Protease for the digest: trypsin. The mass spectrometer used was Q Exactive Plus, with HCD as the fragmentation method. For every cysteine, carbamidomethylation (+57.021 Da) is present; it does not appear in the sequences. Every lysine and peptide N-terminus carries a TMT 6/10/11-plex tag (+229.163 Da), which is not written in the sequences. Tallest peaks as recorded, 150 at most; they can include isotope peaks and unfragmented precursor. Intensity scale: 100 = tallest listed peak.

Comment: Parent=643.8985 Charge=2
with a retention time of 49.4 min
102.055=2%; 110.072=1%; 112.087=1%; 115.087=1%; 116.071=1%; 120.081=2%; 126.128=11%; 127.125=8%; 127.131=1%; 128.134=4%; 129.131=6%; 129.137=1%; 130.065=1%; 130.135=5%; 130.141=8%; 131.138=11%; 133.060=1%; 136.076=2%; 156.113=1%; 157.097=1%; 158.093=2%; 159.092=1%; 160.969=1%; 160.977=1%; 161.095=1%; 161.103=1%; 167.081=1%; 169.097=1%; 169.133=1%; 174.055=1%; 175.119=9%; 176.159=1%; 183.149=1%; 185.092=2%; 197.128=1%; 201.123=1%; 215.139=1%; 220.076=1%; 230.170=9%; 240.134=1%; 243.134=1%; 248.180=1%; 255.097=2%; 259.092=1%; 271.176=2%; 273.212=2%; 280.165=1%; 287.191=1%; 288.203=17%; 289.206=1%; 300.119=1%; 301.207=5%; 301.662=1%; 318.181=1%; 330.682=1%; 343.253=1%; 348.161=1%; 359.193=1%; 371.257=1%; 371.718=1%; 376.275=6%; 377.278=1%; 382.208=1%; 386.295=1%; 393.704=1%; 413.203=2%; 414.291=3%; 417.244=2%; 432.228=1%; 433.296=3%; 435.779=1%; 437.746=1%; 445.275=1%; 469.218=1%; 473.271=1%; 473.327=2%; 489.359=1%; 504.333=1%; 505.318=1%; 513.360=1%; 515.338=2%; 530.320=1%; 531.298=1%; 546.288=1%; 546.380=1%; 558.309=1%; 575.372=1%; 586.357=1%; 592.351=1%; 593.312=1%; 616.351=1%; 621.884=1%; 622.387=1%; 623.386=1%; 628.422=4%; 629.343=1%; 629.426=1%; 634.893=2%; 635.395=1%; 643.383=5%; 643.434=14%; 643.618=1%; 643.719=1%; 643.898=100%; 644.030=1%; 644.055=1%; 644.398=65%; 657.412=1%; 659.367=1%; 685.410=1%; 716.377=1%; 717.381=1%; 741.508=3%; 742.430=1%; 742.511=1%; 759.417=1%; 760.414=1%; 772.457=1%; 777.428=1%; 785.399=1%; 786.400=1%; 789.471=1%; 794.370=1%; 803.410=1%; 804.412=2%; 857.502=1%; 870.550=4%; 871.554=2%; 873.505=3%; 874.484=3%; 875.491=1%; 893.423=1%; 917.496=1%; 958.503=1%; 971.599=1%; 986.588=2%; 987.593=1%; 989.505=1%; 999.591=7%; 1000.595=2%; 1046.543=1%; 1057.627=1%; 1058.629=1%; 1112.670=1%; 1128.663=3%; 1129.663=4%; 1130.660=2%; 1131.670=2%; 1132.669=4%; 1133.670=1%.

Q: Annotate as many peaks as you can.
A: 175.119 y1 +R, 288.203 y2 +I, 417.244 y3 +E, 546.288 y4 +E, 659.367 y5 +L, 772.457 y6 +L, 873.505 y7 +T, 986.588 y8 +I, 301.207 b1 +A, 414.291 b2 +I, 515.338 b3 +T, 628.422 b4 +L, 741.508 b5 +L, 870.550 b6 +E, 999.591 b7 +E, 1112.670 b8 +I, 158.093 y1-NH3, 271.176 y2-NH3, 273.212 a1, 386.295 a2, 971.599 a7, 634.893 prec-H2O²⁺, 643.898 prec²⁺, 197.128 int(IT-H2O), 215.139 int(IT), 243.134 int(LE), 259.092 int(EE), 102.055 immonium E, 112.087 immonium R-NH3, 230.170 whole tag, 126.128 reporter, 127.125 reporter, 127.131 reporter, 128.134 reporter, 129.131 reporter, 129.137 reporter, 130.135 reporter, 130.141 reporter, 131.138 reporter, 289.206 y2 iso1, 629.426 b4 iso1, 635.395 prec-H2O²⁺ iso1, 644.398 prec²⁺ iso1, 742.511 b5 iso1, 871.554 b6 iso1, 987.593 y8 iso1, 1000.595 b7 iso1

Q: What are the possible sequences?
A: AITLLEEIR (confidence 99%)